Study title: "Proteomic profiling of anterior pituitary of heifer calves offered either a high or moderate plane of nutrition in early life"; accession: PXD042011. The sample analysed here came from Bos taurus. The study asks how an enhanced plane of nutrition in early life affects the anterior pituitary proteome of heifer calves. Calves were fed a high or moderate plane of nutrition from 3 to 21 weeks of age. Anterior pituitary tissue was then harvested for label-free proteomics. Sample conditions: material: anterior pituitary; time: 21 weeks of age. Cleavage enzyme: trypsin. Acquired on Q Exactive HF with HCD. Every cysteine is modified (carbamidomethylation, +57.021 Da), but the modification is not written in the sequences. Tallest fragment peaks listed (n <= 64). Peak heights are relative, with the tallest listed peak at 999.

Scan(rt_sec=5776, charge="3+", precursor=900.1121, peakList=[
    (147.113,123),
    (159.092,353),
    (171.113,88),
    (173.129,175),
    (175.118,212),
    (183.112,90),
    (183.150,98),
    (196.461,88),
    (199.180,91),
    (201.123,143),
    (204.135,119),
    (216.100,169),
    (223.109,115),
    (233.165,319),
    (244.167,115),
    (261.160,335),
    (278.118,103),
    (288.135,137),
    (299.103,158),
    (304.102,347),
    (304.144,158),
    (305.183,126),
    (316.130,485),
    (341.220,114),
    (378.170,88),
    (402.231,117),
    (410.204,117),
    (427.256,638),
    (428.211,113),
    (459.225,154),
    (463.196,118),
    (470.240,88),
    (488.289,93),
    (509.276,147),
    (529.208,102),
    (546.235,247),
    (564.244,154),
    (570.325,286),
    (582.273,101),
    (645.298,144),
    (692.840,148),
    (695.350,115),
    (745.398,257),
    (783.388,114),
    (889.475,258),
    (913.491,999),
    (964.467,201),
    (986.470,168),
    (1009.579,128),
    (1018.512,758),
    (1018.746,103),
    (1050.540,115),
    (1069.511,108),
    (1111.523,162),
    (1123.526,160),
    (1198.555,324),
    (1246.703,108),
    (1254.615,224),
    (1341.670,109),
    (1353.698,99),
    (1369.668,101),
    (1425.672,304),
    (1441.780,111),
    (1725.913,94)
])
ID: WEFTVPFHEALSGFHPAPLCSIR [fairly confident]
Modified residues: only the fixed ones
Calculated mass: 2697.3162 Da
Error: -0.6 ppm
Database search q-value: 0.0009
Protein's organism: Bos taurus
Precursor neutral mass: 2697.314 Da
Stretches of unproven order: W1-E2, P6-L11, S12-F14, P16-A17, P18-I22
Peak identities:
y1: 175.12
y6: 745.40
y8: 913.49
y9: 1050.54
y12: 1341.67
y18++: 1018.51
b2: 316.13
b3: 463.20
b4: 564.24
b4-H2O: 546.24
b5-H2O: 645.30
a2: 288.14
internal PFHEAL: 695.35
imm. W: 159.09